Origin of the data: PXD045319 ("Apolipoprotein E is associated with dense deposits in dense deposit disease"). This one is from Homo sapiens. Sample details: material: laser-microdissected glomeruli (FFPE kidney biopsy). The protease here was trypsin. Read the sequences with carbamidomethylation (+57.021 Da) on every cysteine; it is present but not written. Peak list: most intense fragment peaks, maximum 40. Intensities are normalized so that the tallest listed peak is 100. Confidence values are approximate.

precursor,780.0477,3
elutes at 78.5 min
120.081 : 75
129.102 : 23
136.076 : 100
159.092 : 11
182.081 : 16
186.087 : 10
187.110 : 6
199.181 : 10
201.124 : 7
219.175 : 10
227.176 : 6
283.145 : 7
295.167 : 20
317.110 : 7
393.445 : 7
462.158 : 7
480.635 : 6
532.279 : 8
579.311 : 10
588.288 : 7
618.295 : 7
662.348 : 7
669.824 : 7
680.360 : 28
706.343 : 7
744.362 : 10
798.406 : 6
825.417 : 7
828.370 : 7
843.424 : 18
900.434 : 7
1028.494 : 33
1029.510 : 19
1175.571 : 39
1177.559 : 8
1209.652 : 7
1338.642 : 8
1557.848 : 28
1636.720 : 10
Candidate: VPVDPATYGQFYGGDSYIILY (good)
PTMs: none
Elemental formula: C112H156N22O33
Calculated monoisotopic mass: 2337.1205 Da
Precursor error: +0.3 ppm
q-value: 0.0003
Neutral mass: 2337.121 Da
Peptide ends: one end was not made by the enzyme
Order not fixed by the main ion series: V1-A6, G13-I19
Marked peaks:
  120.08 imm. F
  136.08 imm. Y
  182.08 y1
  186.09 int(GQ)
  199.18 int(II-28)
  227.18 int(II)
  295.17 y2
  317.11 int(GGDS)
  579.31 b6
  662.35 b7-18
  680.36 b7
  825.42 b8-18
  843.42 b8
  900.43 b9
  1028.49 b10
  1175.57 b11
  1338.64 b12
  1636.72 b16-18